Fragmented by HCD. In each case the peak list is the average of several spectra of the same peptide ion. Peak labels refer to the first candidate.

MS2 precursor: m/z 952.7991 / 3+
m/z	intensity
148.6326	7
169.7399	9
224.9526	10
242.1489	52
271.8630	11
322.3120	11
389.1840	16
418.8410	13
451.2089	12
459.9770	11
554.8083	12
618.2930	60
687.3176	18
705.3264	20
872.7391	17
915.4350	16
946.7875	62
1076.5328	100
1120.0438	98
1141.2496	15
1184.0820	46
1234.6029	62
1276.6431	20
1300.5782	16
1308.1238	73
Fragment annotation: [(1076.5328, "y21++"), (1120.0438, "y22++ +S"), (1184.0820, "y23++ +Q"), (1234.6029, "y24++ +T"), (1308.1238, "y25++ +M[+15.9949]"), (242.1489, "b2 +IQ"), (389.1840, "b3 +M[+15.9949]"), (618.2930, "b5 +TQ"), (705.3264, "b6 +S"), (687.3176, "b6-H2O"), (946.7875, "p-H2O+++")]
Possible peptides: {"IQM[+15.9949]TQSPSTLSASVGDRVTITC[+57.0215]SASSR": "uncertain"}